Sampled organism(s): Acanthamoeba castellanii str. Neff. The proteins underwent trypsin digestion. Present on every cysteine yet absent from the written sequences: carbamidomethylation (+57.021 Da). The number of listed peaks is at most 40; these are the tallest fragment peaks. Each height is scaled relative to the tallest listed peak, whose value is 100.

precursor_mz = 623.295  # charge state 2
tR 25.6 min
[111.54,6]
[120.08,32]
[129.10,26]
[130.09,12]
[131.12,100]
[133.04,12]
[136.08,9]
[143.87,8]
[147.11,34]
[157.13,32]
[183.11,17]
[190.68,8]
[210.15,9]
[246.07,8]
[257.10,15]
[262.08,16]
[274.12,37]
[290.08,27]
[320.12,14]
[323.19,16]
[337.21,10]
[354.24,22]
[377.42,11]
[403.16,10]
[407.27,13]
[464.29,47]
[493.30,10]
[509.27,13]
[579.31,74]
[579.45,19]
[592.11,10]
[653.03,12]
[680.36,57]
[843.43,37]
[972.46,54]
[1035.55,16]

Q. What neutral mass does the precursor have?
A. 1244.575 Da, the result of (m/z minus 1.00728) times 2.

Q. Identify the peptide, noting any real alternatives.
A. LCEYTN[Deamidated]GFLK - near certain, 99%

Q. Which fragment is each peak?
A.
147.11,y1
407.27,y3
464.29,y4
579.31,y5
680.36,y6
843.43,y7
972.46,y8
274.12,b2
403.16,b3
129.10,y1-H2O
130.09,y1-NH3
262.08,internal-CE-CO
290.08,internal-CE
320.12,internal-N[Deamidated]GF
120.08,immonium F
133.04,immonium C(cam)
136.08,immonium Y

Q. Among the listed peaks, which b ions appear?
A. b2 and b3.

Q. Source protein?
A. Uncharacterized protein (ACA1_255540, L8HCG5), residues 60 to 69.

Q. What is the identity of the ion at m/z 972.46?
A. m/z 972.46 is labelled y8, which refers to the last 8 residues (EYTNGFLK), charge 1+.

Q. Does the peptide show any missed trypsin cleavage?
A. None.